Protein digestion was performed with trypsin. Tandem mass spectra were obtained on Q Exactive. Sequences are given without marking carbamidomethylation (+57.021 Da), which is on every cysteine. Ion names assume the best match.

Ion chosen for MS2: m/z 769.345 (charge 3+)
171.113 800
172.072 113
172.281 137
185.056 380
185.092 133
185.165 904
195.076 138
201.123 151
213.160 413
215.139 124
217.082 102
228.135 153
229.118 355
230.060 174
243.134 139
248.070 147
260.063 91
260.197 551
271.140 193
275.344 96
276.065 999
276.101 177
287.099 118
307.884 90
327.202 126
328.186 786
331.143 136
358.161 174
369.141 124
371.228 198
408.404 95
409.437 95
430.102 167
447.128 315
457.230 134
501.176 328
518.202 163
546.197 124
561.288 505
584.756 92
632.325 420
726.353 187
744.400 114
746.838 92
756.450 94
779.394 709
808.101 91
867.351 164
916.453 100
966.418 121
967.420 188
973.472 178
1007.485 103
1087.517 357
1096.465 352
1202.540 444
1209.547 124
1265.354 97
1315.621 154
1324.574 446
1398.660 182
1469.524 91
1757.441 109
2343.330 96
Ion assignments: 260.197: y2, 561.288: y5, 632.325: y6, 779.394: y7, 916.453: y8, 973.472: y9, 1087.517: y10, 1202.540: y11, 1315.621: y12, 171.113: b2, 331.143: b3, 371.228: y3-H2O, 1398.660: y13-CH4SO, 271.140: internal NGV, 287.099: internal DNG, 358.161: internal DEI, 447.128: internal CDNG
Putative IDs:
#1 AVCDNGVQM[Oxidation]IDNGHFAGDEIK (secure, 99%)
Theoretical neutral mass: 2305.0103 Da
Matched intensity: 36%
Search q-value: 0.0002
Precursor neutral mass: 2305.013 Da
Order taken from the database: A1-V2, D4-M9, G17-E19, I20-K21